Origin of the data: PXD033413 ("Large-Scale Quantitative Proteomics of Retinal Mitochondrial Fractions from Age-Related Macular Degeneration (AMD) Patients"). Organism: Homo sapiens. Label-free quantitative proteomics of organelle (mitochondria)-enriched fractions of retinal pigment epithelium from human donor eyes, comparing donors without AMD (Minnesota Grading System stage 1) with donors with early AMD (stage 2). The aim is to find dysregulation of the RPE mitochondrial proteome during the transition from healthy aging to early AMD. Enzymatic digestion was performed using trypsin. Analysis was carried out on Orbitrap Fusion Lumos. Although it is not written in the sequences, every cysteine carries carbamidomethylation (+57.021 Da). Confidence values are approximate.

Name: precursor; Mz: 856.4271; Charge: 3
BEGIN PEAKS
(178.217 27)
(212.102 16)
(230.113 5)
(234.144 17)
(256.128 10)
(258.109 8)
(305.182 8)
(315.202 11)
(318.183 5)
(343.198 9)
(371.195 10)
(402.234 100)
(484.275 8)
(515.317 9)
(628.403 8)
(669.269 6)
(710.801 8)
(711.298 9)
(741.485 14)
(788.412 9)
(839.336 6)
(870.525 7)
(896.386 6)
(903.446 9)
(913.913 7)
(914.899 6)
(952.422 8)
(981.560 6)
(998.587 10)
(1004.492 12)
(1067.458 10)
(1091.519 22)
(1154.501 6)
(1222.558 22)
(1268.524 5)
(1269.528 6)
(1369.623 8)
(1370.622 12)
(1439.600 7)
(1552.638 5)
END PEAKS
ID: NGPGFHNDIDSNSTIQEILIPASK - 98%
Modified residues: none
Molecular formula: C111H175N31O39
Mass error: -2.7 ppm
Matched intensity: 60%
Protein: Far upstream element-binding protein 3 (FUBP3, Q96I24)
Protein positions: 150-173
Protein's organism: Homo sapiens
Assigned peaks: [(212.102, "int(GPG)"), (230.113, "int(QE-CO)"), (234.144, "y2"), (256.128, "int(PAS)"), (258.109, "int(QE)"), (305.182, "y3"), (343.198, "int(TIQ)"), (371.195, "int(IQE)"), (402.234, "y4"), (484.275, "int(IQEI)"), (515.317, "y5"), (628.403, "y6"), (669.269, "b13-H2O^2"), (741.485, "y7"), (839.336, "b8"), (870.525, "y8"), (952.422, "b9"), (981.560, "y9-NH3"), (998.587, "y9"), (1067.458, "b10"), (1268.524, "b12"), (1269.528, "b12 M+1")]